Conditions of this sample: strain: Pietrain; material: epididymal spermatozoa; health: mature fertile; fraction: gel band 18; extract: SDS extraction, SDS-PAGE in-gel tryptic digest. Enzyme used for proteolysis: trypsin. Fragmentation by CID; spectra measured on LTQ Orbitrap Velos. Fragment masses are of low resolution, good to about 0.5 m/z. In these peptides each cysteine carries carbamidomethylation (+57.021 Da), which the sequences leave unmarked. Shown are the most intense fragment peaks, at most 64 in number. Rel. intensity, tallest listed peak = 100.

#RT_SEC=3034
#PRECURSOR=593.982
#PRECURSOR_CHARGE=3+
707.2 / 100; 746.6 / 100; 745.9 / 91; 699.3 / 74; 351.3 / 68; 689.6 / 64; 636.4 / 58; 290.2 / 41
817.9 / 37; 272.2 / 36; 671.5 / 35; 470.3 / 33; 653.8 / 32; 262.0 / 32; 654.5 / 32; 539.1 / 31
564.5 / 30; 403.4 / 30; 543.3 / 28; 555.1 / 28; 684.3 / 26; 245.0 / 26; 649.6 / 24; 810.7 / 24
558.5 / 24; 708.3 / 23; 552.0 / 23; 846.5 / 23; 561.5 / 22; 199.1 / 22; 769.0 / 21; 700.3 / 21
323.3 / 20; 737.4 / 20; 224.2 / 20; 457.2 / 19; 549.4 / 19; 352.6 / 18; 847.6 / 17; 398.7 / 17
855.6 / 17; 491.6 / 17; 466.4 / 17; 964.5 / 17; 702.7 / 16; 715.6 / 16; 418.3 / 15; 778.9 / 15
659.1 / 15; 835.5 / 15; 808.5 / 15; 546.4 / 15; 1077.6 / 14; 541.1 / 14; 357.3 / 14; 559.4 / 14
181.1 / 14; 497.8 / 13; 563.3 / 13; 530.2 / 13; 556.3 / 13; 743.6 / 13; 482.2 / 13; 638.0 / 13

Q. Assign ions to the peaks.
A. 351.3 (y3), 466.4 (y4), 636.4 (y6), 707.2 (y7), 835.5 (y8), 418.3 (y8^2), 964.5 (y9), 1077.6 (y10), 653.8 (y12^2), 689.6 (y13^2), 745.9 (y14^2), 810.7 (y15^2), 290.2 (b2), 403.4 (b3), 715.6 (b13^2), 817.9 (b15^2), 272.2 (b2-H2O), 808.5 (b15-H2O^2), 262.0 (a2), 708.3 (y7+i)

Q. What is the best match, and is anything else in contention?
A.
1. CELATKLEKAGLDGFK (99%)

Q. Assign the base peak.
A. The annotation at m/z 707.2 is y7, which stands for the last 7 residues (AGLDGFK), charge 1+.

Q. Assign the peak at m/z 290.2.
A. At m/z 290.2 the ion is b2, which denotes the first 2 residues (CE), charge 1+.